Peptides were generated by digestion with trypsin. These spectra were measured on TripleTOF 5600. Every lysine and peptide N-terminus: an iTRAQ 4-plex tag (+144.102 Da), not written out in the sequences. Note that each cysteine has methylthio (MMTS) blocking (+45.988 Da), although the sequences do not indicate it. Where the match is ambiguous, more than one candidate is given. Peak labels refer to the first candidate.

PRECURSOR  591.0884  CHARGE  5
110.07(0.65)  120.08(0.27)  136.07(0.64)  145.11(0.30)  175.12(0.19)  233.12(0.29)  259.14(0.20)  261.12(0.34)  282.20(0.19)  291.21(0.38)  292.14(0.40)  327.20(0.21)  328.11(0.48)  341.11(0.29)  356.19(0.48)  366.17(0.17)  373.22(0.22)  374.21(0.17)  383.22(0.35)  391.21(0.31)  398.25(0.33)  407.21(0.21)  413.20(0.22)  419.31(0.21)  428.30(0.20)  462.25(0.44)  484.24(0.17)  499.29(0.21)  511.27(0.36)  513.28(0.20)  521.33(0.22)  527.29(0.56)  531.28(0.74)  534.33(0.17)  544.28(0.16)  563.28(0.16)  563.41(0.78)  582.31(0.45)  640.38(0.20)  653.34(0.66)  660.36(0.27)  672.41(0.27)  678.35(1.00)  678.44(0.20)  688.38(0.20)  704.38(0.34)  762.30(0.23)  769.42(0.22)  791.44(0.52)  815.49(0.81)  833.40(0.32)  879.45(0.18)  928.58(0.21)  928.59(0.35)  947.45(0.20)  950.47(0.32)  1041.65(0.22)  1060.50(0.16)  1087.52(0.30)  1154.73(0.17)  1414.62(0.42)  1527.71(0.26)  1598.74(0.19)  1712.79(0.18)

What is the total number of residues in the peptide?
Residues: 26.

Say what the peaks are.
y1 +R	175.12
y3 +PT	373.22
y5 +GT	531.28
y6 +F	678.35
y7 +I	791.44
y14 2+	769.42
b2 +TH	383.22
b3 +Q	511.27
b4 +A	582.31
b5 +A	653.34
b7 +PE	879.45
b8 +A	950.47
b9 +H	1087.52
b9 2+	544.28
b12 +PDD	1414.62
b13 +L	1527.71
b14 +A	1598.74
b15 +N	1712.79
y2-NH3	259.14
y3-NH3	356.19
y5-H2O	513.28
y6-H2O	660.36
PDD internal	328.11
Imm-H	110.07
Imm-F	120.08
Imm-Y	136.07
cleaved tag	145.11

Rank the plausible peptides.
  THQAAPEAHPDDLANYDGIIFGTPTR, probability 99%

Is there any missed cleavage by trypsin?
None.

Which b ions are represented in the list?
b2, b3, b4, b5, b7, b8, b9, b12, b13, b14 and b15.

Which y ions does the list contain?
y1, y3, y5, y6, y7 and y14.